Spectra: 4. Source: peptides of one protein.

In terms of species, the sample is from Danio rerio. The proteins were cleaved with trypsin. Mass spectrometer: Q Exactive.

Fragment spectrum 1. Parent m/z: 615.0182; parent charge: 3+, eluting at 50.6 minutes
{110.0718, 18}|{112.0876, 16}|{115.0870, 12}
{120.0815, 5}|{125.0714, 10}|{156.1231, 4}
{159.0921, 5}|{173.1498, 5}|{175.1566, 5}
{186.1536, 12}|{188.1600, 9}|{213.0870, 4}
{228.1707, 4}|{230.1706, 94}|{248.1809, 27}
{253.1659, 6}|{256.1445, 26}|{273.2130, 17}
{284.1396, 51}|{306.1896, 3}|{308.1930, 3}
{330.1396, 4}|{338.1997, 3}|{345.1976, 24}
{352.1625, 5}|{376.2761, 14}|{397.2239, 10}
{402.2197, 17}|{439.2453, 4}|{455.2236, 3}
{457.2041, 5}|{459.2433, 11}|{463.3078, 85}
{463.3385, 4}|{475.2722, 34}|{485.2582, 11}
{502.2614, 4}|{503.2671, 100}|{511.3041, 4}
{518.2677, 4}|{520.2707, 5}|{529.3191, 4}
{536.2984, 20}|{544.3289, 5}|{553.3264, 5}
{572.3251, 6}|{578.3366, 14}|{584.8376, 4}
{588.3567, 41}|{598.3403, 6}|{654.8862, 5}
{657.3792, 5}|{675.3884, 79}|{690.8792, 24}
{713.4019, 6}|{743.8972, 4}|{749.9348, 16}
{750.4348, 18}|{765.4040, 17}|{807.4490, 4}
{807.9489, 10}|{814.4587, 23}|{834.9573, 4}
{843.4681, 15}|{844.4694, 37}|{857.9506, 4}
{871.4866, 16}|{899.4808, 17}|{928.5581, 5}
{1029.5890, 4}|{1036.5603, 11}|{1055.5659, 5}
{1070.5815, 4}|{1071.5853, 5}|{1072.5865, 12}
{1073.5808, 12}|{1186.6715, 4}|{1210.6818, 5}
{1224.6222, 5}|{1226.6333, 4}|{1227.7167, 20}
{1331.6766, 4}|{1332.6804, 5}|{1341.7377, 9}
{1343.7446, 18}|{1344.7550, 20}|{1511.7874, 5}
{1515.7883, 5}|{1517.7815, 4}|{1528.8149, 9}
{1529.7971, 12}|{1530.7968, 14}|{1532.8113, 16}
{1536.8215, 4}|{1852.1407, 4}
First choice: [TMT6plex]-DGTIPWLRPDSK[TMT6plex] (almost certain)
Fragment matches: 112.0876 (imm R-NH3) | 159.0921 (imm W) | 230.1706 (intact tag) | 338.1997 (y4 2+) | 345.1976 (b1) | 376.2761 (y1) | 397.2239 (internal-IPW) | 402.2197 (b2) | 463.3078 (y2) | 475.2722 (a3) | 485.2582 (b3-H2O) | 503.2671 (b3) | 553.3264 (internal-PWLR) | 578.3366 (y3) | 584.8376 (b8 2+) | 598.3403 (b4-H2O) | 657.3792 (y4-H2O) | 675.3884 (y4) | 690.8792 (b10 2+) | 713.4019 (b5) | 749.9348 (y11 2+) | 750.4348 (y11 2+ iso1) | 765.4040 (internal-PWLRPD) | 814.4587 (y5-NH3) | 871.4866 (a6) | 899.4808 (b6) | 1210.6818 (y8-NH3) | 1227.7167 (y8)

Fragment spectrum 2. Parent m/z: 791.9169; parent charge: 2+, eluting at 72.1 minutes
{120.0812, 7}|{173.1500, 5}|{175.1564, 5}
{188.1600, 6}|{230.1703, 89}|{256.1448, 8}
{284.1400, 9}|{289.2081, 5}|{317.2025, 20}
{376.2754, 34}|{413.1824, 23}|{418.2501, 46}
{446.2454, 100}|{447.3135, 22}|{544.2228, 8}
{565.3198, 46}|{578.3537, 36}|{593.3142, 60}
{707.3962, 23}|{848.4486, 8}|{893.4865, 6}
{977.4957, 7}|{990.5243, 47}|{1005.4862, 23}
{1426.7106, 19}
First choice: [TMT6plex]-SEFPWEMAK[TMT6plex] (almost certain)
Fragment matches: 120.0812 (imm F) | 230.1703 (intact tag) | 256.1448 (internal-PW-CO) | 284.1400 (internal-PW) | 289.2081 (a1) | 317.2025 (b1) | 376.2754 (y1) | 413.1824 (internal-PWE) | 418.2501 (a2) | 446.2454 (b2) | 447.3135 (y2) | 544.2228 (internal-PWEM) | 565.3198 (a3) | 578.3537 (y3) | 593.3142 (b3) | 707.3962 (y4) | 977.4957 (a6) | 990.5243 (y6) | 1005.4862 (b6)

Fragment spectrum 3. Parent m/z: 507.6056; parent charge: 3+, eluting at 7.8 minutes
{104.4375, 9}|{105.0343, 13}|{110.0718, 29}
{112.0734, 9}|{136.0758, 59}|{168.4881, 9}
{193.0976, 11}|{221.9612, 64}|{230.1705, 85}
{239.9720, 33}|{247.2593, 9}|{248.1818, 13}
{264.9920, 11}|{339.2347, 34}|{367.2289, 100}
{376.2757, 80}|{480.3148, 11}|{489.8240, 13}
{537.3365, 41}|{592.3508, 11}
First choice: [TMT6plex]-HIGYDNSEK[TMT6plex] (almost certain)
Fragment matches: 110.0718 (imm H) | 136.0758 (imm Y) | 230.1705 (intact tag) | 339.2347 (a1) | 367.2289 (b1) | 376.2757 (y1) | 480.3148 (b2) | 537.3365 (b3) | 592.3508 (y3)

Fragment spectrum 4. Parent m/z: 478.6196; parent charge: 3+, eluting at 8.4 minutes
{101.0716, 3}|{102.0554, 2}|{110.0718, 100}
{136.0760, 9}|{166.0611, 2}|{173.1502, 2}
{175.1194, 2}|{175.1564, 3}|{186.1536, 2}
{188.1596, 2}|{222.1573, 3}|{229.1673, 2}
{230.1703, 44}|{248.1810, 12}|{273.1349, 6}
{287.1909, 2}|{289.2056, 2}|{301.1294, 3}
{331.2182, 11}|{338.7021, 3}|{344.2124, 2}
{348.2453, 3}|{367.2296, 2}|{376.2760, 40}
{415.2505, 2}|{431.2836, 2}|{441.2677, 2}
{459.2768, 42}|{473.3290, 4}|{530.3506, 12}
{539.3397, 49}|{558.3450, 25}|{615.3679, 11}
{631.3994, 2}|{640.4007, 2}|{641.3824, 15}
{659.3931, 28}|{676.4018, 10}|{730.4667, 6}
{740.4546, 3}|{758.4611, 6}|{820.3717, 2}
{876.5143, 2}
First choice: [TMT6plex]-TQVTVHYK[TMT6plex] (almost certain)
Fragment matches: 101.0716 (imm Q) | 110.0718 (imm H) | 136.0760 (imm Y) | 230.1703 (intact tag) | 273.1349 (internal-HY-CO) | 301.1294 (internal-HY) | 331.2182 (b1) | 338.7021 (y3 2+) | 376.2760 (y1) | 431.2836 (a2) | 441.2677 (b2-H2O) | 459.2768 (b2) | 530.3506 (a3) | 539.3397 (y2) | 558.3450 (b3) | 631.3994 (a4) | 641.3824 (b4-H2O) | 659.3931 (b4) | 676.4018 (y3) | 730.4667 (a5) | 740.4546 (b5-H2O) | 758.4611 (b5) | 876.5143 (y5)

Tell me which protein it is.
S-adenosylmethionine synthase (mat1a, Q7ZW04).

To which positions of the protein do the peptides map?
HIGYDNSEK (84-92), DGTIPWLRPDSK (165-176), TQVTVHYK (177-184), SEFPWEMAK (378-386).

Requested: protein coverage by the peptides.
The peptides include 38 of the 390 residues of the protein (10%).